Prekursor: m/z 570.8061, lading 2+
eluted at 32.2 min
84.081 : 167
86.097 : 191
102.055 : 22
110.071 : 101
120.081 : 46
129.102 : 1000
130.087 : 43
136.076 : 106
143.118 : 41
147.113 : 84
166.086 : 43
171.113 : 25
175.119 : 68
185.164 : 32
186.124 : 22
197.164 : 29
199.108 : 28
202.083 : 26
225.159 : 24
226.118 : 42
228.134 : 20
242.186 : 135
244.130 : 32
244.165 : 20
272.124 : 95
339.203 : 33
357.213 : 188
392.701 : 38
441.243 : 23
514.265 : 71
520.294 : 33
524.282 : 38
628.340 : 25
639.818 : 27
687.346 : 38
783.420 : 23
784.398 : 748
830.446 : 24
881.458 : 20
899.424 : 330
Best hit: LKDPYSVYR
Estimated probability: 99%
Elemental formula: C53H81N13O15
Explained intensity: 54%
Backbone bonds with an ion: 6 of 8
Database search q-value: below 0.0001
Precursor neutral mass: 1139.598 Da
Explained peaks: immonium K-17 = 84.081 | immonium L/I = 86.097 | immonium Y = 136.076 | y1 = 175.119 | b2-17 = 225.159 | b2 = 242.186 | int KD = 244.130 | b3-18 = 339.203 | b3 = 357.213 | y6(2+) = 392.701 | y8(2+) = 514.265 | y4 = 524.282 | y5 = 687.346 | y6 = 784.398 | y7 = 899.424

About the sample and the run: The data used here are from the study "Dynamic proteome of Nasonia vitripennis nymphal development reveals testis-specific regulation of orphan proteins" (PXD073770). organism=Nasonia vitripennis. Digest: trypsin. Note that the instrument was Q Exactive HF.